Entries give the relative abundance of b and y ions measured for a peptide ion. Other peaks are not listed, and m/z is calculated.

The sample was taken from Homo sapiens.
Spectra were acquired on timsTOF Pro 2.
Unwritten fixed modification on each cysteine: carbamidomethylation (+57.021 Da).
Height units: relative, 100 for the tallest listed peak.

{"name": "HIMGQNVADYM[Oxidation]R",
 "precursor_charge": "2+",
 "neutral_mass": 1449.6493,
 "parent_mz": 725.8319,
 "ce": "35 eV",
 "peaks": [[251.150,19,"b2+"],[382.191,62,"b3+"],[439.212,43,"b4+"],[485.218,44,"y3+"],[567.271,9,"b5+"],[600.245,39,"y4+"],[671.282,35,"y5+"],[681.314,21,"b6+"],[770.350,19,"y6+"],[780.382,23,"b7+"],[851.419,18,"b8+"],[884.393,10,"y7+"],[966.446,8,"b9+"],[1012.452,31,"y8+"],[1069.473,8,"y9+"],[1200.514,100,"y10+"],[1313.598,30,"y11+"]]}

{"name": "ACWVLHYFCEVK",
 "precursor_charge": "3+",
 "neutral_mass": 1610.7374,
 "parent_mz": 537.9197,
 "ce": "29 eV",
 "peaks": [[418.154,100,"b3+"],[517.223,8,"b4+"],[597.802,22,"y9++"],[690.842,33,"y10++"],[845.386,23,"y6+"],[982.445,19,"y7+"],[1095.529,8,"y8+"],[1194.598,10,"y9+"]]}

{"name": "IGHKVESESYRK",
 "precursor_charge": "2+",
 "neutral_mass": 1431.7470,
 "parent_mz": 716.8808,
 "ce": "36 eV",
 "peaks": [[308.172,88,"b3+"],[664.378,80,"b6+"],[682.352,27,"y5+"],[751.410,100,"b7+"],[898.427,25,"y7+"],[997.495,100,"y8+"]]}